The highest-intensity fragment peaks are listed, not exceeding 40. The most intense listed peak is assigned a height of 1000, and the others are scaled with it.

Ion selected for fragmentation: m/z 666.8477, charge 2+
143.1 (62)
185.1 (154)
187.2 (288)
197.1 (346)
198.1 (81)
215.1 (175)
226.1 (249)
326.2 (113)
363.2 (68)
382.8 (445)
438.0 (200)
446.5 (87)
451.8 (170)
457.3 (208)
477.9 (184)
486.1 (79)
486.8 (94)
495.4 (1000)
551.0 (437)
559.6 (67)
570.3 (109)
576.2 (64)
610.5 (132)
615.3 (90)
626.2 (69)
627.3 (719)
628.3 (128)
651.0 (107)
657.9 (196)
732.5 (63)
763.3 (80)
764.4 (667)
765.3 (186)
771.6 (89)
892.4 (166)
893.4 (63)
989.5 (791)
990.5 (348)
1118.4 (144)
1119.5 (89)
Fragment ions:
185.1  y1
457.3  y4
570.3  y5
627.3  y6
764.4  y7
382.8  y7++
892.4  y8
989.5  y9
495.4  y9++
1118.4  y10
559.6  y10++
610.5  y11++
215.1  b2
763.3  b7
486.1  y9-H2O++
551.0  y10-H2O++
197.1  b2-H2O
326.2  b3-H2O
187.2  a2
657.9  precursor-H2O++
628.3  y6 M+1
765.3  y7 M+1
893.4  y8 M+1
990.5  y9 M+1
1119.5  y10 M+1
Possible identities:
  LTEPQHGLGSQR(+10) 99%
Modifications: a heavy SILAC label on R12
Formula: C49[13C]6H91N15[15N]4O19
Share of listed intensity explained: 81%
Bonds covered: 9 of 11
Protein match: Stromal interaction molecule 1 (STIM1, Q13586)
Position in protein: 503-514
Organism: Homo sapiens
Neutral mass: 1331.681 Da
Order not shown by the fragments: G9-Q11

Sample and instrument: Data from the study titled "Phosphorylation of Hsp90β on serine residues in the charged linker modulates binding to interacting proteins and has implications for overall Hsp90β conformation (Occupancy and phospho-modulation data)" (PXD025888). Derived from Homo sapiens. Instrument | Orbitrap Fusion. Fragment m/z values are accurate only to about 0.5.